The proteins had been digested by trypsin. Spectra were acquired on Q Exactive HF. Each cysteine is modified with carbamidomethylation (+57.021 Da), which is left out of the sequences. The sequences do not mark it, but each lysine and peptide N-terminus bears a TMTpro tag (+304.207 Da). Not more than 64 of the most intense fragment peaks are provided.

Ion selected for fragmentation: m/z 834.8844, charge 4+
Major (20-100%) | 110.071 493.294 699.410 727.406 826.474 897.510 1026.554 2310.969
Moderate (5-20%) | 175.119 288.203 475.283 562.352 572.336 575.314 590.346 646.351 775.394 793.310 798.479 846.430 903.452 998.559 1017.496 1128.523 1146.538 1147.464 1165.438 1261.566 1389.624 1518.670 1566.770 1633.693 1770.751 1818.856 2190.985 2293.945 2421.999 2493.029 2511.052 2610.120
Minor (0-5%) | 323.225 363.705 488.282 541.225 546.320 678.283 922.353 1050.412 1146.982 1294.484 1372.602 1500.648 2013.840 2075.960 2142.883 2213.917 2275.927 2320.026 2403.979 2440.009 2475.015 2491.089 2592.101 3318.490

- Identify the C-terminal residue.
  Arginine, R.

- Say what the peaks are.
  m/z 175.119: y1 +R
m/z 288.203: y2 +L
m/z 488.282: y4 +AE
m/z 575.314: y5 +S
m/z 646.351: y6 +A
m/z 775.394: y7 +E
m/z 846.430: y8 +A
m/z 903.452: y9 +G
m/z 1017.496: y10 +N
m/z 1146.538: y11 +E
m/z 1261.566: y12 +D
m/z 1389.624: y13 +Q
m/z 1518.670: y14 +E
m/z 1633.693: y15 +D
m/z 1770.751: y16 +H
m/z 2013.840: y18 +NE
m/z 2142.883: y19 +E
m/z 2213.917: y20 +A
m/z 2310.969: y21 +P
m/z 2440.009: y22 +E
m/z 2511.052: y23 +A
m/z 2610.120: y24 +V
m/z 493.294: b2 +ST
m/z 590.346: b3 +P
m/z 727.406: b4 +H
m/z 826.474: b5 +V
m/z 897.510: b6 +A
m/z 1026.554: b7 +E
m/z 1566.770: b12
m/z 1818.856: b14 +HD
m/z 2075.960: b16 +EQ
m/z 2190.985: b17 +D
m/z 2320.026: b18 +E
m/z 2491.089: b20 +NG
m/z 1128.523: y11-H2O
m/z 1372.602: y13-NH3
m/z 1500.648: y14-H2O
m/z 2293.945: y21-NH3
m/z 1146.982: y21-H2O^2
m/z 2421.999: y22-H2O
m/z 2493.029: y23-H2O
m/z 2592.101: y24-H2O
m/z 475.283: b2-H2O
m/z 572.336: b3-H2O
m/z 562.352: a3
m/z 699.410: a4
m/z 798.479: a5
m/z 998.559: a7
m/z 541.225: internal-PAENE
m/z 678.283: internal-PAENEH
m/z 110.071: imm(H)

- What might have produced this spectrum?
  * STPHVAEPAENEHDEQDENGAEASAELR, 99%